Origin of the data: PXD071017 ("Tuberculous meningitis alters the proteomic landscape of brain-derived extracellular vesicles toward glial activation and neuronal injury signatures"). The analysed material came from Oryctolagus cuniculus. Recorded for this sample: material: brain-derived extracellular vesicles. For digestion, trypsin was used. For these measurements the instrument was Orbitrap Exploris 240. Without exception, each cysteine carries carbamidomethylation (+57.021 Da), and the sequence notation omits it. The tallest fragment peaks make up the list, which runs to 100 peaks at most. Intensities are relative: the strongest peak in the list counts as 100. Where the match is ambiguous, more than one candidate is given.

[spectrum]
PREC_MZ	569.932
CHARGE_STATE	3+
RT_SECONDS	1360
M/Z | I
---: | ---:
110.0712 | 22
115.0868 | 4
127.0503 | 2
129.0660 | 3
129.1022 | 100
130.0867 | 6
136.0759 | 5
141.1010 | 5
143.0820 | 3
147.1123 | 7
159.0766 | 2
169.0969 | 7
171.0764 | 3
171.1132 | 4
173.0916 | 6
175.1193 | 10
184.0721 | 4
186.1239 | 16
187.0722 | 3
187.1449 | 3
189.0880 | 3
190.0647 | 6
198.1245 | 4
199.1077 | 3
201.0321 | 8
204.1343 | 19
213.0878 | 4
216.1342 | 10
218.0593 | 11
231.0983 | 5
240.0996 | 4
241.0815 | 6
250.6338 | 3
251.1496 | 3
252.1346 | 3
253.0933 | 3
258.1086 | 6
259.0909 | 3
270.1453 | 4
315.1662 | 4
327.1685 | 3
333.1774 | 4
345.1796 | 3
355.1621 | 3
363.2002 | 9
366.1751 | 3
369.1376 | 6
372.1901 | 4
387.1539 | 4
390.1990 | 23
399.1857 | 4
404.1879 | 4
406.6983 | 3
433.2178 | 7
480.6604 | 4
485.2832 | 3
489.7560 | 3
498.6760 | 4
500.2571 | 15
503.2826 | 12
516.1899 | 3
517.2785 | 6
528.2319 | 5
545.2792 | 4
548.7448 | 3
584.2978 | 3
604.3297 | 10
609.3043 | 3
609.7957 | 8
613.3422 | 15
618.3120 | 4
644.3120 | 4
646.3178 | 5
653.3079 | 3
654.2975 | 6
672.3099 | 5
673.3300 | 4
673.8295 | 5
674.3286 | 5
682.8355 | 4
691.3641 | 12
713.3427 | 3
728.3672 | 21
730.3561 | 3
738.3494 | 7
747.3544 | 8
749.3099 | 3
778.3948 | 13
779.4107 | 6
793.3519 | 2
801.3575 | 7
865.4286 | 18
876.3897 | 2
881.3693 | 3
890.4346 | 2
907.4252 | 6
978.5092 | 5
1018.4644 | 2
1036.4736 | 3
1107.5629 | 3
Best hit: GCGKPATEESSTLGEGK
Match probability: 0.99
Mods: only the fixed ones
Theoretical neutral mass: 1706.7781 Da
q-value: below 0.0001
Source protein: Neural cell adhesion molecule L1-like protein (CHL1, A0A5F9D6P7)
Organism: Oryctolagus cuniculus
Precursor neutral mass: 1706.774 Da
Residues whose order the peaks leave open: G1-C2, G3-K4, P5-T7
Fragment ions: y1 147.11; y2 204.13; y3 333.18; y4 390.20; y5 503.28; y6 604.33; y7 691.36; y8 778.39; y9 907.43; y10 1036.47; y13^2+ 653.31; b2 218.06; b7 672.31; b8 801.36; y1-18 129.10; y1-17 130.09; y2-18 186.12; y3-18 315.17; y4-18 372.19; y7-17 674.33; y10-18 1018.46; y13-18^2+ 644.31; b7-18 654.30; a2 190.06; PAT-18 internal 252.13; PAT internal 270.15; PATE internal 399.19; PATEE internal 528.23
Likely interfering peptide: SKEEQELHDIHSTR [z=3] - y1 175.12; b2 216.13; b3 345.18; y3 363.20; y4 500.26; y5 613.34; y6 728.37; y7 865.43; y8 978.51